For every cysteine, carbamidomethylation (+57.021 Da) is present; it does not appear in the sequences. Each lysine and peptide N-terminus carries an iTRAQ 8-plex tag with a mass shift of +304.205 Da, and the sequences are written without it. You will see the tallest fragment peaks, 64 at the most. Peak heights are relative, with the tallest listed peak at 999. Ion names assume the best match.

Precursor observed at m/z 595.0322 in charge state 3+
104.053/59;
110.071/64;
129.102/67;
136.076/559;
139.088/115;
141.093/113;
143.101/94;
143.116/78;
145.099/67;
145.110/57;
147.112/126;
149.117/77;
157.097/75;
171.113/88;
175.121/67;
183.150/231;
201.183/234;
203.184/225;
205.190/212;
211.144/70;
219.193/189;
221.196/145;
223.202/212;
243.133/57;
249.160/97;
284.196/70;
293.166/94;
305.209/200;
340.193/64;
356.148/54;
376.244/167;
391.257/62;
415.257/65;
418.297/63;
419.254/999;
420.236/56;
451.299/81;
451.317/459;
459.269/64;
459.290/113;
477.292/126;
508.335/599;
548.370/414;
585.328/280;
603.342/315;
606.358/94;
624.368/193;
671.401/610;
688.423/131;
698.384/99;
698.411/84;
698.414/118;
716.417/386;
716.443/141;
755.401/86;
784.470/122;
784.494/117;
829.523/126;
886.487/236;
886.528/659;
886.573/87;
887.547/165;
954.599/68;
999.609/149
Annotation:
  419.25 b1
  886.53 b6
  671.40 y3
  508.34 y2
  136.08 immonium Y
  451.32 y1
  716.42 b4
  603.34 b3
  585.33 b3-18
  999.61 b7
  829.52 b5
  698.41 b4-18
  784.49 y4
  171.11 internal LG
  284.20 internal LLG
  954.60 y6
  391.26 a1
Rank 1: NPSLLGILYGK
Est. probability: 99%
Competing matches: n/a
Elemental formula: C69[13C]14H139N19[15N]2O21; Calculated mass: 1782.0865 Da; Mass error: -6.6 ppm; Matched intensity: 50%; Bonds covered: 9 of 10; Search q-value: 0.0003; From protein: Phospholipid/glycerol acyltransferase domain-containing protein (AGPAT3, A0ABI7XNE8); Neutral mass: 1782.075 Da; Order taken from the database: P2-S3

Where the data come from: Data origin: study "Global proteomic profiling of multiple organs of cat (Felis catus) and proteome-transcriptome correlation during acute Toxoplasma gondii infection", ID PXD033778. The sample derives from Felis catus. Conditions of this sample: time: 7 days post-infection. Digestion: trypsin. The mass spectrometer used for acquisition was TripleTOF 5600.